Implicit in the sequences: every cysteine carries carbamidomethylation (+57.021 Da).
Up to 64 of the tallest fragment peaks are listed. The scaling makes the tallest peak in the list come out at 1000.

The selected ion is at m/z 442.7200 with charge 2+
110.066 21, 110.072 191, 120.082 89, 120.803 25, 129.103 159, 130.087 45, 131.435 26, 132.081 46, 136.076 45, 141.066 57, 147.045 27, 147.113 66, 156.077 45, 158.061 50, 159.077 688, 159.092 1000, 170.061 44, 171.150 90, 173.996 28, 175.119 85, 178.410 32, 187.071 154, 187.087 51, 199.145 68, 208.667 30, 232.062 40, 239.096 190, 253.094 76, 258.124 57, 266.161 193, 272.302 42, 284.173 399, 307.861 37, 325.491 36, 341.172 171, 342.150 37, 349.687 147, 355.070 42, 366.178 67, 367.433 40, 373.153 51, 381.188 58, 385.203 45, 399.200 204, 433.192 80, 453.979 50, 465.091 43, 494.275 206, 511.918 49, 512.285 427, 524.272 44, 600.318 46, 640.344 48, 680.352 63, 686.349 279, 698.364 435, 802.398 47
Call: DAWLN(deam)HK
How sure: secure
Competing matches: none close
Mods: deamidation on N5; Formula: C40H57N11O12; Matched intensity: 70%; Protein match: Histone-lysine N-methyltransferase SMYD1 (SMYD1, Q8NB12); Location: 81-87; Species: Homo sapiens; Stretches of unproven order: none
Fragment annotation:
110.072: imm. H
129.103: y1-H2O+
130.087: y1-NH3+
147.113: y1+
159.077: a2+
159.092: imm. W
187.071: b2+
253.094: int(N(deam)H)
258.124: int(AW)
266.161: y2-H2O+
284.173: y2+
341.172: y5-NH3++
349.687: y5++
366.178: int(LN(deam)H)
373.153: b3+
381.188: y3-H2O+
385.203: y6++
399.200: y3+
494.275: y4-H2O+
512.285: y4+
698.364: y5+

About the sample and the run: The sample material stems from Homo sapiens. enzyme=trypsin. Frag. method: HCD.